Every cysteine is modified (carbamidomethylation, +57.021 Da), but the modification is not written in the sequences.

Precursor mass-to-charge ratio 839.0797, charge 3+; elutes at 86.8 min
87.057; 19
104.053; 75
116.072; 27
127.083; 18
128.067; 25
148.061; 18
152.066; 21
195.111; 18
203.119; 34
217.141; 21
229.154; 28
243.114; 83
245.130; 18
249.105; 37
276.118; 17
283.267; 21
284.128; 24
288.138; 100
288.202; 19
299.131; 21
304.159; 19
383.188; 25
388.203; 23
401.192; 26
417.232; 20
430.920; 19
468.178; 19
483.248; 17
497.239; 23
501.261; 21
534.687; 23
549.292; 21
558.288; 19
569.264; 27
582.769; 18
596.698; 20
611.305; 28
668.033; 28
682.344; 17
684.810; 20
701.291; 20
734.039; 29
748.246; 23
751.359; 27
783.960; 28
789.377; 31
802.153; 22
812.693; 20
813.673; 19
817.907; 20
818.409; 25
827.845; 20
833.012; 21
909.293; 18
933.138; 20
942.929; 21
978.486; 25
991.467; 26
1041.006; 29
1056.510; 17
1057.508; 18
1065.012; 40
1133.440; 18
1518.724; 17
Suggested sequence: GVMVPADEVVALSANATTEENLER (fairly high)
Calculated mass: 2514.2272 Da
Precursor error: -3.9 ppm
Bond coverage: 6 of 23
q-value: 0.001
Taxon: Haloferax mediterranei
Neutral mass: 2514.217 Da
Order not shown by the fragments: G1-M3, P5-V10, A11-A16, E19-L22, E23-R24
Peaks accounted for: y2 304.159 | y6 789.377 | y8 991.467 | y14 1518.724 | y20 2+ 1065.012 | b3 288.138 | y14-NH3 2+ 751.359 | y20-NH3 2+ 1056.510 | internal VPAD 383.188 | internal PADEVV 611.305 | M immonium 104.053

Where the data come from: The specimen is from Haloferax mediterranei ATCC 33500. Sample conditions: strain: R-4 (ATCC 33500); material: membrane fraction (detergent micelles); genotype: wild type; treatment: anaerobic with 50 mM nitrate (denitrifying); time: 6 days anaerobic incubation; medium: 20% salt water with 0.5% yeast extract; extract: Triton X-100 solubilised membrane proteins; method: reversed-phase peptide LC, positive ESI QTOF, Auto MS/MS. Digestion: trypsin. Tandem mass spectra were obtained by CID.